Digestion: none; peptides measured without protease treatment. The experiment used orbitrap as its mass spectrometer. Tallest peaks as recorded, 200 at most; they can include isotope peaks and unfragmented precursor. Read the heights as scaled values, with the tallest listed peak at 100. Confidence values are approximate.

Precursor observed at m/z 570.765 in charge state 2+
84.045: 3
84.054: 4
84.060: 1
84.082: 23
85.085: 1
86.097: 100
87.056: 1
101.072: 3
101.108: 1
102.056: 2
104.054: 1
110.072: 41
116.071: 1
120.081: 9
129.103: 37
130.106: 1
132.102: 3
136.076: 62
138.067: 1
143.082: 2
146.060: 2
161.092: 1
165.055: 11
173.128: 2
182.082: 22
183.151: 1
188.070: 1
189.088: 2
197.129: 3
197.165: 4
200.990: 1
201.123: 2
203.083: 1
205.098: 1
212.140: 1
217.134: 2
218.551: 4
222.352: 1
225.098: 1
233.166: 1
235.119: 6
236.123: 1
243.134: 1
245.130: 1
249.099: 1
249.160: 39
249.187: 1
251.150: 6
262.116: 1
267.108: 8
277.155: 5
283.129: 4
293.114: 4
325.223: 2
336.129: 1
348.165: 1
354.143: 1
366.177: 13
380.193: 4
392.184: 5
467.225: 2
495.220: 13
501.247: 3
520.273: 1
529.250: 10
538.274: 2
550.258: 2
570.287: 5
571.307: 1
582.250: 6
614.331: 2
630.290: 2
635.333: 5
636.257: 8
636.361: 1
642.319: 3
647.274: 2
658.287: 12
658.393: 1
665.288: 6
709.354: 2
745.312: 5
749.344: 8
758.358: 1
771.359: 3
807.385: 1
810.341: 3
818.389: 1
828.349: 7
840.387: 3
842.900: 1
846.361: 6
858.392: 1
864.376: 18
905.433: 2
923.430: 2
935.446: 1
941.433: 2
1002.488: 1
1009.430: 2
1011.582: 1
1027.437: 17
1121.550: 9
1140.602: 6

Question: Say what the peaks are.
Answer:
imm. E-18: 84.045
imm. L/I: 86.097
imm. E: 102.056
imm. H: 110.072
imm. Y: 136.076
internal ST-28: 161.092
y1: 182.082
internal ST: 189.088
internal HE-18: 249.099
a2: 249.160
internal LH: 251.150
internal HE: 267.108
b2: 277.155
y2: 283.129
internal HES-18: 336.129
internal HES: 354.143
y6-18(2+): 366.177
internal LHE: 380.193
b3: 392.184
internal LHES: 467.225
internal DLHE: 495.220
a5: 614.331
y5: 636.257
b5: 642.319
y6: 749.344
b6: 771.359
b7-18: 840.387
y7-18: 846.361
b7: 858.392
y7: 864.376
b8-18: 941.433
y8-18: 1009.430
y8: 1027.437

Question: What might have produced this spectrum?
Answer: IYDLHESTY
Match confidence: 99%

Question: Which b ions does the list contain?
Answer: b2, b3, b5, b6 and b7.